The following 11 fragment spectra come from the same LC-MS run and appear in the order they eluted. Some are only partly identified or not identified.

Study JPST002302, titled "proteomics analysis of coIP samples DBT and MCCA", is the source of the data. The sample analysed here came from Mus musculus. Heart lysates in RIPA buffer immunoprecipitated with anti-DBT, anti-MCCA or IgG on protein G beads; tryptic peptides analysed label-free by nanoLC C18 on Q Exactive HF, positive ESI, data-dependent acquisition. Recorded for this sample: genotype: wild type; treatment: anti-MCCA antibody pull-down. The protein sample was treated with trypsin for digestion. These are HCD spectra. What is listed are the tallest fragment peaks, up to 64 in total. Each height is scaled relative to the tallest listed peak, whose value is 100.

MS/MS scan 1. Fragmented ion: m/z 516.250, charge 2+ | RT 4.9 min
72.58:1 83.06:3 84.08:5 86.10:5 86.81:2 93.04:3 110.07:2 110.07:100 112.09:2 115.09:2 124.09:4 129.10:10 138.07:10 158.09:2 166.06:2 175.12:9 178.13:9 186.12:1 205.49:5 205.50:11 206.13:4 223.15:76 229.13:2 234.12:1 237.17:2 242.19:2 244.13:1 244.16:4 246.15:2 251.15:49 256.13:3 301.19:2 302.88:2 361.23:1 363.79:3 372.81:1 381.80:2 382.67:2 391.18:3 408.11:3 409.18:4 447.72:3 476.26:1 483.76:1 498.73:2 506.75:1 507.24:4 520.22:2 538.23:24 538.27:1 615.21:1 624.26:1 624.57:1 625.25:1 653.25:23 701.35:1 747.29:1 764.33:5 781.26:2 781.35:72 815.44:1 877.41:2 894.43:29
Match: HLKDEM[Dioxidation]AR (highly likely, 90%)
Matched intensity: 81% | Observed mass: 1030.485 Da
Annotation: K-NH3 immonium at 84.08, L/I immonium at 86.10, H immonium at 110.07, R-NH3 immonium at 112.09, y1-NH3 at 158.09, y1 at 175.12, a2 at 223.15, y2-NH3 at 229.13, int(LK) at 242.19, int(KD) at 244.13, y2 at 246.15, b2 at 251.15, b3-H2O at 361.23, y6-NH3++ at 382.67, y6++ at 391.18, int(DEM[Dioxidation]) at 408.11, y3 at 409.18, y7++ at 447.72, b4-H2O at 476.26, prec-H2O++ at 507.24, y4-H2O at 520.22, y4 at 538.23, y5 at 653.25, y6-NH3 at 764.33, y6 at 781.35, y7-NH3 at 877.41, y7 at 894.43

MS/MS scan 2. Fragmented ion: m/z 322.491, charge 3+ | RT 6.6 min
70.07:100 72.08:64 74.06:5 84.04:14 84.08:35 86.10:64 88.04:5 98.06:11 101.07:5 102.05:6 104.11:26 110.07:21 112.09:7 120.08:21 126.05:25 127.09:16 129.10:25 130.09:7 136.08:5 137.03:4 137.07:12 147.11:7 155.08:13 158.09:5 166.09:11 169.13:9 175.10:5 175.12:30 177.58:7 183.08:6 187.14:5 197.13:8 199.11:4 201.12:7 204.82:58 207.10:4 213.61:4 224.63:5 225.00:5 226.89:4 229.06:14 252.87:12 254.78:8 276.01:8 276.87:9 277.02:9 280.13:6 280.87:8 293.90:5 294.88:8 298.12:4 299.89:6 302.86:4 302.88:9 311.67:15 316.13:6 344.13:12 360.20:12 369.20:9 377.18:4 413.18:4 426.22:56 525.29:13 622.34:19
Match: [Acetyl]-M[Oxidation]GPPVGGHR (more likely than not, 80%)
Observed mass: 964.451 Da
Annotation: P immonium at 70.07, V immonium at 72.08, H immonium at 110.07, R-NH3 immonium at 112.09, int(GP-CO) at 127.09, int(GP) at 155.08, y1-NH3 at 158.09, int(PV-CO) at 169.13, y1 at 175.12, b2-CH4SO at 183.08, int(PV) at 197.13, y4++ at 213.61, b2-H2O at 229.06, b3-CH4SO at 280.13, y6++ at 311.67, a3 at 316.13, b3 at 344.13, y7++ at 360.20, y3 at 369.20, b4-CH4SO at 377.18, y4 at 426.22, y5 at 525.29, y6 at 622.34

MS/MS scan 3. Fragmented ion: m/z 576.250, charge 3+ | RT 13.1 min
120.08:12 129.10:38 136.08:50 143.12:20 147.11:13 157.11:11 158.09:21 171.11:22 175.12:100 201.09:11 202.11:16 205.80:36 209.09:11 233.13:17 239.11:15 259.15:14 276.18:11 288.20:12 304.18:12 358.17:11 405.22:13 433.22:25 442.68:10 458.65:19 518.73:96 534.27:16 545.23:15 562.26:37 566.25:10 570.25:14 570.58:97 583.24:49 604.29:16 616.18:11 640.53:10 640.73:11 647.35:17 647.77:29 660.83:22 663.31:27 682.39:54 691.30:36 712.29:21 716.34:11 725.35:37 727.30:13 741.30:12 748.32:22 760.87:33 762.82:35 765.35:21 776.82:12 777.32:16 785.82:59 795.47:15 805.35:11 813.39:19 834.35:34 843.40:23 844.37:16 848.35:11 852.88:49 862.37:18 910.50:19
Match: no peptide assigned
Observed mass: 1725.728 Da

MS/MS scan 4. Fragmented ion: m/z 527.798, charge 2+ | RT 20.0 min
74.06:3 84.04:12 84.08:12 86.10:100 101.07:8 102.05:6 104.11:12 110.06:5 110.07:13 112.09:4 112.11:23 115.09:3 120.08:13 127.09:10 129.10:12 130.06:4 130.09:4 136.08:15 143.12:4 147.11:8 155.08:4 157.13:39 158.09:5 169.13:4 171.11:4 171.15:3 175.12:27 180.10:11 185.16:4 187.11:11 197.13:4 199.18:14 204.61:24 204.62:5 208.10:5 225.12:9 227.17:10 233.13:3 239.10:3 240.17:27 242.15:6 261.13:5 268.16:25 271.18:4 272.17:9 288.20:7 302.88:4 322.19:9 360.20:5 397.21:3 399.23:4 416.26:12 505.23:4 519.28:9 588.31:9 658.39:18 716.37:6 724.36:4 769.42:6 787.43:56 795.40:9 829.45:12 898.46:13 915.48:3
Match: [Delta:H(2)C(2)]-LQEEIQLR (highly likely, 90%)
Matched intensity: 52% | Observed mass: 1053.581 Da
Annotation: E-H2O immonium at 84.04, L/I immonium at 86.10, Q immonium at 101.07, E immonium at 102.05, R-NH3 immonium at 112.09, a1 at 112.11, y1-NH3 at 158.09, y1 at 175.12, a2 at 240.17, int(IQ) at 242.15, b2 at 268.16, y2-NH3 at 271.18, y2 at 288.20, b3 at 397.21, y3-NH3 at 399.23, y3 at 416.26, prec-NH3++ at 519.28, y5 at 658.39, y6-H2O at 769.42, y6 at 787.43, y7-NH3 at 898.46, y7 at 915.48

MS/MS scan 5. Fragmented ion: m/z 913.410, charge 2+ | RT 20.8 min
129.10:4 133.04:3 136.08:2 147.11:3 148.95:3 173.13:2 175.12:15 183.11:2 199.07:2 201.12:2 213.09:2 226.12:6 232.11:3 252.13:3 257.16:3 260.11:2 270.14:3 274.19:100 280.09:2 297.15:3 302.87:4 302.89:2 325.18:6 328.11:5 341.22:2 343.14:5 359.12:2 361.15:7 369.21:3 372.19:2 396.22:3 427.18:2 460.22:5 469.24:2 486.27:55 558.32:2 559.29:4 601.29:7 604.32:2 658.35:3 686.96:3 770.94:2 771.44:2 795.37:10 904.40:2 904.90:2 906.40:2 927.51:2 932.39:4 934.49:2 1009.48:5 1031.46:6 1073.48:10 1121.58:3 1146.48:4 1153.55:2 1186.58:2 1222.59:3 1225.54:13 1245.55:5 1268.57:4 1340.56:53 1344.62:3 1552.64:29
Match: VTC[Carbamidomethyl]VVVDVSEDDPDVR with a sodium ion in place of a proton (+21.982 Da); the site is not settled (highly likely, 90%)
Observed mass: 1824.805 Da
Annotation: C(cam) immonium at 133.04, a2 at 173.13, y1 at 175.12, b2-H2O at 183.11, b2 at 201.12, int(DP) at 213.09, int(C[Carbamidomethyl]V-CO) at 232.11, y2-NH3 at 257.16, int(C[Carbamidomethyl]V) at 260.11, y2 at 274.19, int(DDP) at 328.11, b3-H2O at 343.14, b3 at 361.15, y3-NH3 at 372.19, int(DPDV) at 427.18, b4 at 460.22, y4-NH3 at 469.24, y4 at 486.27, b5 at 559.29, y5 at 601.29, b6 at 658.35, b7 at 795.37, prec-H2O++ at 904.40, prec-NH3++ at 904.90, y8 at 932.39, y9 at 1031.46, b11 at 1225.54, b12 at 1340.56, b14 at 1552.64

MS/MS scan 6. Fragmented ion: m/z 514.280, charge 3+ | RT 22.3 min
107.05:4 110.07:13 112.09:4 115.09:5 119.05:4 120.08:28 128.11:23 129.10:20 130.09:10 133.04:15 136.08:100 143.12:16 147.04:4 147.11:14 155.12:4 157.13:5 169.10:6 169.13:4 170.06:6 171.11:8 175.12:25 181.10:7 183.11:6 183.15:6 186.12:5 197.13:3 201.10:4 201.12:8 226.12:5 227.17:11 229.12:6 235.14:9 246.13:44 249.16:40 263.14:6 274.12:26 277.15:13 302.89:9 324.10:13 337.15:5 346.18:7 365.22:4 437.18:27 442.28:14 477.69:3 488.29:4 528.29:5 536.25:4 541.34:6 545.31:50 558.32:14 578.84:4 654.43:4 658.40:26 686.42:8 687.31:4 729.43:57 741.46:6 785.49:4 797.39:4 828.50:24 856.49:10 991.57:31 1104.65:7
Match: LYC[Carbamidomethyl]IYVAIGQK[Carbamidomethyl]R (more likely than not, 75%)
Observed mass: 1539.818 Da
Annotation: R-NH3 immonium at 112.09, C(cam) immonium at 133.04, Y immonium at 136.08, int(VA-CO) at 143.12, int(VA) at 171.11, y1 at 175.12, int(YV-CO) at 235.14, int(C[Carbamidomethyl]I-CO) at 246.13, a2 at 249.16, int(YV) at 263.14, int(C[Carbamidomethyl]I) at 274.12, b2 at 277.15, int(YC[Carbamidomethyl]) at 324.10, y6++ at 365.22, b3 at 437.18, y3 at 488.29, y4-NH3 at 528.29, int(C[Carbamidomethyl]IYV) at 536.25, y4 at 545.31, y5 at 658.40, y6 at 729.43, y7 at 828.50, y8 at 991.57, y9 at 1104.65

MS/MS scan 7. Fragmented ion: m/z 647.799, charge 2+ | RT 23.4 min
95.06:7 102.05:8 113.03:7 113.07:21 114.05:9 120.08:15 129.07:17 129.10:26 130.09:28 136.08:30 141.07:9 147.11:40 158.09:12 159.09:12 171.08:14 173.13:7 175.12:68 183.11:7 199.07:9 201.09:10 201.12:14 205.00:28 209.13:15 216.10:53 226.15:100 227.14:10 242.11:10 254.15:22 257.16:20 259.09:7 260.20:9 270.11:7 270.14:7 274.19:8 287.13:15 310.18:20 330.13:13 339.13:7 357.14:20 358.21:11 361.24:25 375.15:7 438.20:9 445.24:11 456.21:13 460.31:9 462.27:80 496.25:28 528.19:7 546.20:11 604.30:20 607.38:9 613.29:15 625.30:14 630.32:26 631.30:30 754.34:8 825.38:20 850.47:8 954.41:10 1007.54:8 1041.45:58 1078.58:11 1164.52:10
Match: [Delta:H(2)C(2)]-NISEAEEWYK (highly likely, 85%)
Matched intensity: 39% | Observed mass: 1293.583 Da
Annotation: E immonium at 102.05, a1 at 113.07, y1-H2O at 129.10, y1-NH3 at 130.09, Y immonium at 136.08, b1 at 141.07, y1 at 147.11, W immonium at 159.09, a2 at 226.15, b2 at 254.15, y2 at 310.18, int(EAE) at 330.13, y3 at 496.25, y4 at 625.30, y5 at 754.34, y6 at 825.38, y7 at 954.41, y8 at 1041.45

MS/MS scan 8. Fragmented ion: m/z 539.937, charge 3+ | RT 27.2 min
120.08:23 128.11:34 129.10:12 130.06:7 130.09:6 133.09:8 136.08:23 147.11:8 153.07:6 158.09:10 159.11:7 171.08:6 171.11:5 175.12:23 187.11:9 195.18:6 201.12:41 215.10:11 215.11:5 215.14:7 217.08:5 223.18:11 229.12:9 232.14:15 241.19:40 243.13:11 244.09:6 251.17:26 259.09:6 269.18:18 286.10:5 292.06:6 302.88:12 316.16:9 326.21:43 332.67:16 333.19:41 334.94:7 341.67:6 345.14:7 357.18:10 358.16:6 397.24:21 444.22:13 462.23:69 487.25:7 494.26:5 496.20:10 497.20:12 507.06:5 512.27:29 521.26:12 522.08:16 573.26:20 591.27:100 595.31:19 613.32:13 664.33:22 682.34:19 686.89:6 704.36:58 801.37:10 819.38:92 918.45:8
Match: [Acetyl]-ILGADTSVDLEETGR (highly likely, 90%)
Matched intensity: 77% | Observed mass: 1616.789 Da
Annotation: a1 at 128.11, y1-NH3 at 158.09, int(SV-CO) at 159.11, int(LG) at 171.11, y1 at 175.12, int(SV) at 187.11, int(DL-CO) at 201.12, int(VD) at 215.10, y2-NH3 at 215.11, int(LE-CO) at 215.14, int(DT) at 217.08, int(DL) at 229.12, y2 at 232.14, a2 at 241.19, int(LE) at 243.13, int(GAD) at 244.09, b2-H2O at 251.17, int(EE) at 259.09, b2 at 269.18, y3-NH3 at 316.16, b3 at 326.21, y3 at 333.19, int(GADT) at 345.14, int(LGAD) at 357.18, int(DLE) at 358.16, b4 at 397.24, y4-H2O at 444.22, y4 at 462.23, b5-H2O at 494.26, b5 at 512.27, y5-H2O at 573.26, y5 at 591.27, b6-H2O at 595.31, b6 at 613.32, b7-H2O at 682.34, y6 at 704.36, y7-H2O at 801.37, y7 at 819.38, y8 at 918.45

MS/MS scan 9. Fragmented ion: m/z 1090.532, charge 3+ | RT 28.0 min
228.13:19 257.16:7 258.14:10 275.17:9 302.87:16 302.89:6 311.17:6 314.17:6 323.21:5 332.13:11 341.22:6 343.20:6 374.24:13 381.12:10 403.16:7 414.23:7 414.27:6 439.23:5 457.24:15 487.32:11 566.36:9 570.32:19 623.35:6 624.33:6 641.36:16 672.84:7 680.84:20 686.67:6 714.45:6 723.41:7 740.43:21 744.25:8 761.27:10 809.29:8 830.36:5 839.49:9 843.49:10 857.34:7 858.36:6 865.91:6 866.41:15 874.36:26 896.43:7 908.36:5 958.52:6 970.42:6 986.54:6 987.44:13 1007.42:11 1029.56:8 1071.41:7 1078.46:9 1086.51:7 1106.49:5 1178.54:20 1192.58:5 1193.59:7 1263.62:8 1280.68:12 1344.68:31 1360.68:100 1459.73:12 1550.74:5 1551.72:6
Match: NITQIAVVM[Oxidation]GSC[Carbamidomethyl]TAGGAYVPAM[Dioxidation]ADENIIVQK (highly likely, 90%)
Matched intensity: 57% | Observed mass: 3268.574 Da
Annotation: b2 at 228.13, y2-H2O at 257.16, y2-NH3 at 258.14, y2 at 275.17, b3-H2O at 311.17, int(PAM[Dioxidation]) at 332.13, int(NII) at 341.22, int(ITQ) at 343.20, y3 at 374.24, int(PAM[Dioxidation]A) at 403.16, int(TQIA) at 414.23, b4-H2O at 439.23, b4 at 457.24, y4 at 487.32, b5 at 570.32, b6-H2O at 623.35, b6-NH3 at 624.33, b6 at 641.36, y12++ at 680.84, y6 at 714.45, b7-NH3 at 723.41, b7 at 740.43, b8 at 839.49, y7 at 843.49, y8 at 958.52, b9 at 986.54, y9 at 1029.56, y10 at 1192.58, y10 iso1 at 1193.59, y11 at 1263.62, y12 at 1360.68, y13 at 1459.73

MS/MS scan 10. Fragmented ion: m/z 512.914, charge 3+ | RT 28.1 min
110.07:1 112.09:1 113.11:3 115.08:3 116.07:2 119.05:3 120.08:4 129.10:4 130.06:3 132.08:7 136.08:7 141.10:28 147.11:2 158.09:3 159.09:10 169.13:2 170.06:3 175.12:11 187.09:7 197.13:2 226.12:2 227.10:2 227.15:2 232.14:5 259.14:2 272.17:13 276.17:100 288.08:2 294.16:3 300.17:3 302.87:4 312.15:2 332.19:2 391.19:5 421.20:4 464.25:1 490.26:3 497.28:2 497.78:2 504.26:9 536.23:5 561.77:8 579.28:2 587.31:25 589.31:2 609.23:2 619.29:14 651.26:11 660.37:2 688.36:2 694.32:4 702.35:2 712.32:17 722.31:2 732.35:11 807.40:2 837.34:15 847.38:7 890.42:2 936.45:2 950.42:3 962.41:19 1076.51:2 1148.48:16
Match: LWDDGIIDPVDTR + a sodium ion in place of a proton (+21.982 Da) (site open) (highly likely, 90%)
Observed mass: 1535.720 Da
Annotation: R-NH3 immonium at 112.09, y1-NH3 at 158.09, W immonium at 159.09, int(PV-CO) at 169.13, y1 at 175.12, int(PV) at 197.13, y2-NH3 at 259.14, a2 at 272.17, y2 at 276.17, y5++ at 294.16, b2 at 300.17, int(DPV) at 312.15, y3 at 391.19, int(D[Cation:Na]GII) at 421.20, y4 at 490.26, y10++ at 561.77, y5 at 587.31, b5 at 609.23, y11++ at 619.29, a6 at 694.32, y12++ at 712.32, b6 at 722.31, b8 at 950.42

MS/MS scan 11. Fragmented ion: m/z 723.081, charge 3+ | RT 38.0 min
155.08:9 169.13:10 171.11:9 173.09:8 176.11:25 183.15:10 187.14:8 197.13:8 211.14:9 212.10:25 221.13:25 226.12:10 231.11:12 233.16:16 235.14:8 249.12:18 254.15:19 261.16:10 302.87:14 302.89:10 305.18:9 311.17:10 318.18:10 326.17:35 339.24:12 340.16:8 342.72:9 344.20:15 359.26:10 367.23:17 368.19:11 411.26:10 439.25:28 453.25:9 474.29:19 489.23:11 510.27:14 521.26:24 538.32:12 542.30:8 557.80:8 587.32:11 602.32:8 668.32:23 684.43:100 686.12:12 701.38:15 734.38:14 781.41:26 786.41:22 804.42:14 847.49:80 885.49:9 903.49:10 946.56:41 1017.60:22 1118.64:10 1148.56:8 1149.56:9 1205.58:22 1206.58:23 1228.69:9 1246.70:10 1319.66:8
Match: unknown
Observed mass: 2166.221 Da